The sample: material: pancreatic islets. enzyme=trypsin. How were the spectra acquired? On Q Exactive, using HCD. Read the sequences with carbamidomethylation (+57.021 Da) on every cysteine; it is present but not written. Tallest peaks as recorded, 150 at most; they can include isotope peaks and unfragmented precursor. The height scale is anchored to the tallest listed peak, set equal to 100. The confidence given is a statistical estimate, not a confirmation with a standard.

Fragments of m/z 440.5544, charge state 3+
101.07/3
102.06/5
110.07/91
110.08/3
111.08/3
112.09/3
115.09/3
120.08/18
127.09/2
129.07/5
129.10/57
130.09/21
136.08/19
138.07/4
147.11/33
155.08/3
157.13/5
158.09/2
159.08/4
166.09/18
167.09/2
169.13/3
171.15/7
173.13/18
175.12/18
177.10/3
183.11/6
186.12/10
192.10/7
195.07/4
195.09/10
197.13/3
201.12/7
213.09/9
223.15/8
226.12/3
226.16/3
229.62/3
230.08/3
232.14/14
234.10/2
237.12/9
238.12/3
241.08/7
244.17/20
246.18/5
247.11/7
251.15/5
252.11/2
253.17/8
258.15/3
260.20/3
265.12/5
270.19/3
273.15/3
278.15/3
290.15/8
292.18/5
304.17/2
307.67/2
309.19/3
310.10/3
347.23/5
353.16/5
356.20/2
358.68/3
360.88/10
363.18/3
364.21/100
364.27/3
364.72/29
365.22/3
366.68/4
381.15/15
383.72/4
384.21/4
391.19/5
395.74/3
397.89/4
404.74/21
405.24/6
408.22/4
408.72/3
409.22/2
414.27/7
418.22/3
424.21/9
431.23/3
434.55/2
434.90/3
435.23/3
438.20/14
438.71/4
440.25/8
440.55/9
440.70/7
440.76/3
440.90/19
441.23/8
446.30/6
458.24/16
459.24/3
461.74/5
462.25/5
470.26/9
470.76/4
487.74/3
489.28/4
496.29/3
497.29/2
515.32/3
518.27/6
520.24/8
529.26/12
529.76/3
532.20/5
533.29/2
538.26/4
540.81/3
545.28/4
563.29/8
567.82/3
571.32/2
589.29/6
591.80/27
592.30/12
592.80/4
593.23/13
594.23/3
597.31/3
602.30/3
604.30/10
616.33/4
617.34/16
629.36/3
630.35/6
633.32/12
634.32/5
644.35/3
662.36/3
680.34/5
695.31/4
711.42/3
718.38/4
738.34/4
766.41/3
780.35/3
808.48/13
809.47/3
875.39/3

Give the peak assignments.
* 102.06 = Imm-E
* 110.07 = Imm-H
* 111.08 = Imm-H M+1
* 112.09 = Imm-R-NH3
* 158.09 = y1-NH3
* 167.09 = a2
* 175.12 = y1
* 195.09 = b2
* 229.62 = y4²⁺
* 232.14 = y2
* 234.10 = b3-H2O
* 252.11 = b3
* 307.67 = y5²⁺
* 353.16 = a4
* 364.21 = y6²⁺
* 364.72 = y6²⁺ M+1
* 381.15 = b4
* 434.55 = p-H2O³⁺
* 440.55 = p³⁺
* 458.24 = y4
* 459.24 = y4 M+1
* 461.74 = y8-NH3²⁺
* 462.25 = y8-NH3²⁺ M+1
* 470.26 = y8²⁺
* 470.76 = y8²⁺ M+1
* 496.29 = int LRPE
* 563.29 = y10²⁺
* 591.80 = y11²⁺
* 592.30 = y11²⁺ M+1
* 592.80 = y11²⁺ M+2
* 593.23 = b6
* 594.23 = b6 M+1
* 597.31 = y5-NH3

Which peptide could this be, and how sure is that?
HGGEPDLRPEGR - 0.99

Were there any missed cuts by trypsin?
None present.